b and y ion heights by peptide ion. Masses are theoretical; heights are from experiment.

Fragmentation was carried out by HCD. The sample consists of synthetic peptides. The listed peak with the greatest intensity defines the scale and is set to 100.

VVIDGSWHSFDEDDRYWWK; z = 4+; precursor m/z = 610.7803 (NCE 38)
147.11 = 100 = y1 | 199.14 = 84 = b2 | 333.19 = 48 = y2 | 477.24 = 45 = y6 2+ | 519.27 = 14 = y3 | 599.27 = 21 = y8 2+ | 757.39 = 13 = b7 | 773.83 = 27 = y11 2+ |
838.44 = 45 = y5 | 842.36 = 38 = y12 2+ | 953.46 = 31 = y6 | 1064.94 = 22 = y16 2+ | 1068.49 = 12 = y7 | 1197.53 = 34 = y8 | 1312.56 = 20 = y9 | 1459.63 = 19 = y10 |
1546.66 = 51 = y11

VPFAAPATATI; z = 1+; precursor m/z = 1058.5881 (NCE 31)
197.13 = 12 = b2 | 233.15 = 11 = y2 | 344.20 = 12 = b3 | 415.23 = 41 = b4 | 486.27 = 63 = b5 | 573.32 = 100 = y6 | 583.32 = 6 = b6 | 644.36 = 17 = y7 |
654.36 = 13 = b7 | 755.41 = 7 = b8 | 826.45 = 10 = b9 | 927.49 = 4 = b10 | 959.52 = 4 = y10

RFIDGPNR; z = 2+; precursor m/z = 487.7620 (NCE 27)
175.12 = 20 = y1 | 417.26 = 5 = b3 | 443.24 = 100 = y4 | 532.29 = 96 = b4 | 589.31 = 7 = b5 | 800.40 = 14 = b7 | 818.42 = 24 = y7

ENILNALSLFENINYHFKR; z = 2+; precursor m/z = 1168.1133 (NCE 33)
175.12 = 42 = y1 | 244.09 = 63 = b2 | 357.18 = 48 = b3 | 655.34 = 35 = b6 | 864.45 = 31 = y6 | 1091.57 = 34 = y8 | 1367.69 = 70 = y10 | 1480.77 = 62 = y11 |
1567.80 = 100 = y12 | 1680.89 = 39 = y13 | 1865.97 = 30 = y15